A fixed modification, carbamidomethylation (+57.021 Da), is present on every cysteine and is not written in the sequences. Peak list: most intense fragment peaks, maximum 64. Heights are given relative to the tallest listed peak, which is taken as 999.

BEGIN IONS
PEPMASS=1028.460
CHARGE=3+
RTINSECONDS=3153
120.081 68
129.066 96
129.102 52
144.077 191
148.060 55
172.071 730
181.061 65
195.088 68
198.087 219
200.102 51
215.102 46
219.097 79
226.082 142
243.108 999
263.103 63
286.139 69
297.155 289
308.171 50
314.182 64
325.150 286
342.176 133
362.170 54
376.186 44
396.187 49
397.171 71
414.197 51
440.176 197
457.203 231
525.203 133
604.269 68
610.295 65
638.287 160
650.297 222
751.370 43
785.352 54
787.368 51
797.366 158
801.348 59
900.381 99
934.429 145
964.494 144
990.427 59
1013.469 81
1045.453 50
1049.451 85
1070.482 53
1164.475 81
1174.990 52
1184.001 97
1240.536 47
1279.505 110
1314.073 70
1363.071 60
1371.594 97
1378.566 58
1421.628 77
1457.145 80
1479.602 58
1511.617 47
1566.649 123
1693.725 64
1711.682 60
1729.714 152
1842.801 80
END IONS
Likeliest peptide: (carb)-QAVDFLSNEGHIYSTVDDDHFKSTDAE
Chance of being right: 0.99
Elemental formula: C132H191N35O51
Monoisotopic mass: 3082.3428 Da
Bond coverage: 19 of 26
Protein's organism: Homo sapiens
Fragment assignments: 120.081 imm. F, 144.077 a1, 148.060 y1, 172.071 b1, 195.088 internal GH, 215.102 internal VD, 219.097 y2, 226.082 b2-NH3, 243.108 b2, 263.103 internal DF, 286.139 internal AVD, 308.171 internal GHI, 314.182 a3, 325.150 b3-NH3, 342.176 b3, 362.170 internal VDF, 376.186 internal DFL, 440.176 b4-NH3, 457.203 b4, 604.269 b5, 650.297 y6, 797.366 y7, 934.429 y8, 990.427 y17++, 1049.451 y9, 1164.475 y10, 1174.990 y21-H2O++, 1184.001 y21++, 1240.536 y22++, 1279.505 y11, 1314.073 y23++, 1363.071 y24-NH3++, 1371.594 y24++, 1378.566 y12, 1566.649 y14, 1729.714 y15, 1842.801 y16

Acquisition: The sample analysed here came from Homo sapiens. Sample conditions: clinical group: histologically normal; time: fetal; material: testis; extract: basic reversed-phase peptide fractionation; method: basic reversed-phase fractionation, LTQ Orbitrap Elite; fraction: 23. Precursor fragmentation: HCD.